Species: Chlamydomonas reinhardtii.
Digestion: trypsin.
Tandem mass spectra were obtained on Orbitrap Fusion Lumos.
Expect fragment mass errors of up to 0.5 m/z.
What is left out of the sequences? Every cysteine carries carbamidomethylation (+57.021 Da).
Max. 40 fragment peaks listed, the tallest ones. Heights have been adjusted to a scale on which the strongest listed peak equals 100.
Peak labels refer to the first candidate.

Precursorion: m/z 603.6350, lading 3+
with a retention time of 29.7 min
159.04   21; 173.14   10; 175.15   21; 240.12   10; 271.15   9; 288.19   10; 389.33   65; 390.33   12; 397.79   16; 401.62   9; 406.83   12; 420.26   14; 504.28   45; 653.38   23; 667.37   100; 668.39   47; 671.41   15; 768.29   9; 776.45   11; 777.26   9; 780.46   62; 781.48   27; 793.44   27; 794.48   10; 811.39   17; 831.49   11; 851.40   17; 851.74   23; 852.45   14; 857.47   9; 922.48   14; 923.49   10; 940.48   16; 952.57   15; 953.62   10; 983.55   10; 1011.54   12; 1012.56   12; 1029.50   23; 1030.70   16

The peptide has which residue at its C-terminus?
That is arginine (R).

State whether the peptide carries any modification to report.
None to report.

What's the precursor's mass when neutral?
By the relation M = (m/z − 1.00728) × 3, M is 1807.883 Da.

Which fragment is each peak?
667.37 -> y5, 389.33 -> y3, 780.46 -> y6, 668.39 -> y5 M+1, 504.28 -> y4, 781.48 -> y6 M+1, 1029.50 -> b8, 653.38 -> b10++ or b5-H2O, 159.04 -> W immonium, 175.15 -> y1, 851.40 -> y7, 940.48 -> b7-H2O, 952.57 -> y8, 671.41 -> b5, 390.33 -> y3 M+1, 1011.54 -> b8-H2O, 776.45 -> y12++, 831.49 -> y13-H2O++, 288.19 -> y2, 953.62 -> y8 M+1, 240.12 -> b2-H2O, 857.47 -> b6

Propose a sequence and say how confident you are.
1) EQQREWTALYDTLR	near certain

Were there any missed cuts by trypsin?
Total missed: 1 (after R4).